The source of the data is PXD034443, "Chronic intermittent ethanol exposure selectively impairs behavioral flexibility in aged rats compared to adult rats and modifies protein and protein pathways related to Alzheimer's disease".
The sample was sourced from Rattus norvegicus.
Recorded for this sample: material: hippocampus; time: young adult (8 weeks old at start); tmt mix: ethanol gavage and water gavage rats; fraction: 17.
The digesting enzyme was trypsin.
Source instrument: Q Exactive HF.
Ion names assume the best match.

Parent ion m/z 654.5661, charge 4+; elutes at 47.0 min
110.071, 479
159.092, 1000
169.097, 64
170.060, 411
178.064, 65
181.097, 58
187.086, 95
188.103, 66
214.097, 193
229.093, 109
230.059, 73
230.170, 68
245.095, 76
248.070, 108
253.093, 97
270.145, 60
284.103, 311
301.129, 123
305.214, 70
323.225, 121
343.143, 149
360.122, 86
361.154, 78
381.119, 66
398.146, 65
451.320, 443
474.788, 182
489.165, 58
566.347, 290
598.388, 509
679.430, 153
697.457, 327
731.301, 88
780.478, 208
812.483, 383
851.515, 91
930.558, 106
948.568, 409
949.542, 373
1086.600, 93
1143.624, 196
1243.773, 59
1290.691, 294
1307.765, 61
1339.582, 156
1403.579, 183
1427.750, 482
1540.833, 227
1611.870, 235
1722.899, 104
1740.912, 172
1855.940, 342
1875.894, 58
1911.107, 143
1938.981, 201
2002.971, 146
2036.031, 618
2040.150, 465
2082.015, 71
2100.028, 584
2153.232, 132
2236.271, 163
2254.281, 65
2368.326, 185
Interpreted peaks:
451.320,y1
598.388,y2
697.457,y3
812.483,y4
949.542,y5
1086.600,y6
1143.624,y7
1290.691,y8
1427.750,y9
1540.833,y10
1611.870,y11
1740.912,y12
1855.940,y13
2002.971,y14
2100.028,y15
301.129,b2
1722.899,y12-H2O
1938.981,y14-CH4SO
2036.031,y15-CH4SO
2082.015,y15-H2O
284.103,b2-NH3
398.146,b3-NH3
229.093,int(NN)
245.095,int(PM[+15.9949])
253.093,int(HD)
360.122,int(PM[+15.9949]D)
489.165,int(PM[+15.9949]DE)
110.071,imm. H
159.092,imm. W
305.214,whole tag
Best hit: WNNTPM[+15.9949]DEALHFGHHDVFK[+304.2071]
Confidence: 90%
Lower-ranked matches: WNNTP[+15.9949]MDEALHFGHHDVFK[+304.2071] (10%)
Too few site-determining ions to place the modification firmly.
PTMs: oxidation on M6 and a TMTpro tag on K19
Formula: C112[13C]7H168N30[15N]2O33S
Mass error: +0.2 ppm
Share of listed intensity explained: 63%
Bond coverage: 16 of 18
Protein match: Glutaminase kidney isoform, mitochondrial (Gls, P13264)
Location: 624-642
Measured neutral mass: 2614.235 Da
Stretches of unproven order: W1-N2, N3-T4